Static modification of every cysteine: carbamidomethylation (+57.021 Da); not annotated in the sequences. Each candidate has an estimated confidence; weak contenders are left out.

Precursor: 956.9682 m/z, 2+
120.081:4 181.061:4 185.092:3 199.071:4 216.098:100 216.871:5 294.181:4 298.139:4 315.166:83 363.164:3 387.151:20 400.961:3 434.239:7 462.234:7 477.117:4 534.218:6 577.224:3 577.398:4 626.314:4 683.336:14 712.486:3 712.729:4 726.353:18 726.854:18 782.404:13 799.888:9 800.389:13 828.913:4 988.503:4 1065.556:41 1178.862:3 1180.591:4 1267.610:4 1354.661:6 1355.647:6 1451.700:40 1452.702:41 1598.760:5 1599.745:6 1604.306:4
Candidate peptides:
#1 SQVFPSSDPSVVGSSSAFK	near certain
Molecular formula: C84H129N21O30 | Theoretical neutral mass: 1911.9214 Da | Mass error: +0.2 ppm | Cleavages seen: 10 of 18 | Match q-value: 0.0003 | Protein's organism: Phaffia rhodozyma | Order not shown by the fragments: S1-Q2, P5-S6, P9-V11, S14-A17, F18-K19
Peak identities: 216.098 = b2, 315.166 = b3, 1065.556 = y11, 1452.702 = y15 13C, 1451.700 = y15, 387.151 = int(PSSD), 726.854 = y15++ 13C, 726.353 = y15++, 683.336 = y7, 782.404 = y8, 800.389 = y16++ 13C, 799.888 = y16++, 462.234 = b4, 434.239 = y4-H2O, 1598.760 = y16, 120.081 = F immonium, 298.139 = b3-NH3, 1267.610 = y13, 1180.591 = y12, 199.071 = b2-NH3, 626.314 = y6, 294.181 = y2, 185.092 = int(PS)

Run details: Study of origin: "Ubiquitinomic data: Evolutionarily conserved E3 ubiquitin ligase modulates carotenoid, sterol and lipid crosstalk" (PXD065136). This sample is of Phaffia rhodozyma origin. Experimental condition: strain: CBS 6938; material: cells; time: 12 h culture; extract: K-ε-GG ubiquitin remnant peptide enrichment. The digestion used trypsin. Acquisition: HCD on Q Exactive HF-X.